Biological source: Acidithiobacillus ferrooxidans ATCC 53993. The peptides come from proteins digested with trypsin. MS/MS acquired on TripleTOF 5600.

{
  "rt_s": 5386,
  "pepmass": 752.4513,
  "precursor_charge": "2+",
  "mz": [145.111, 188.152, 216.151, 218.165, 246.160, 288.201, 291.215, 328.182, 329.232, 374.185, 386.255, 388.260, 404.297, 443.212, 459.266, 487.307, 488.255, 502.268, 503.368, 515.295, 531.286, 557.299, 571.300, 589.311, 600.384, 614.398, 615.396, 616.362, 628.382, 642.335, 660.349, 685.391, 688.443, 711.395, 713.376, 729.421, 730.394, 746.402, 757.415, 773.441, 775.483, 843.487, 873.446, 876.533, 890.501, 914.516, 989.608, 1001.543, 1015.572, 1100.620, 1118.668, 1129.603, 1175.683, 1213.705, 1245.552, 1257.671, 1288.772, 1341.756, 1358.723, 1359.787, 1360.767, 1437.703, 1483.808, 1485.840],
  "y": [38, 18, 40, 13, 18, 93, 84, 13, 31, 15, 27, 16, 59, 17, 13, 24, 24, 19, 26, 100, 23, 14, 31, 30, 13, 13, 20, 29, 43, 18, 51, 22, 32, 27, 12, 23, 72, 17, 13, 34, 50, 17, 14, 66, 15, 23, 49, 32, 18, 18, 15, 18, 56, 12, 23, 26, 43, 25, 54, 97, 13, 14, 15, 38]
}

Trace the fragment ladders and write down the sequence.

Precursor neutral mass is 1502.888 Da (m/z 752.4513, charge state 2+).

y series, read from the C-terminus, beginning at water plus a proton (19.018):
y1 291.215: +272.197 = K(+144.10)
y2 404.297: +113.082 = L/I
y3 503.368: +99.071 = V
y5 688.443: +185.075 = a gap, perhaps A + N, or G + Q
y6 775.483: +87.040 = S
y7 876.533: +101.050 = T
y8 989.608: +113.075 = L/I
y9 1118.668: +129.060 = E
y10 1175.683: +57.015 = G
y11 1288.772: +113.089 = L/I
Subtracting the last y ion from MH+: 215.12 = A with the terminal +144.10

With a proton (1.007) as the starting point, the b ladder from the N-terminus reads:
b2 329.232: +328.225 = a gap, perhaps A + L/I, after taking off the terminal +144.10
b3 386.255: +57.023 = G
b4 515.295: +129.040 = E
b5 628.382: +113.087 = L/I
b6 729.421: +101.039 = T
b? 1001.543: +272.122 = a gap, not read here
b? 1100.620: +99.077 = V
b? 1213.705: +113.085 = L/I
Delta (MH+ - H2O - last b): 272.18 = K(+144.10)

Combined: (itraq4)-ALGELTS[185.075 Da]VLK(itraq4). These steps give only the mass of each gap. L = Leu or Ile.

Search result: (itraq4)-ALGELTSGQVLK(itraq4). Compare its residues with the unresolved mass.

Gap 185.075 -> GQ (185.080)
Peptide mass: 1502.891 Da (calculated).

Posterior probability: 99%
Peak labels:
| m/z | ion |
|---|---|
| 145.111 | intact tag |
| 188.152 | a1 |
| 291.215 | y1 |
| 329.232 | b2 |
| 386.255 | b3 |
| 404.297 | y2 |
| 503.368 | y3 |
| 515.295 | b4 |
| 600.384 | a5 |
| 614.398 | y4-NH3 |
| 628.382 | b5 |
| 688.443 | y5 |
| 729.421 | b6 |
| 775.483 | y6 |
| 876.533 | y7 |
| 989.608 | y8 |
| 1001.543 | b9 |
| 1100.620 | b10 |
| 1118.668 | y9 |
| 1175.683 | y10 |
| 1213.705 | b11 |
| 1288.772 | y11 |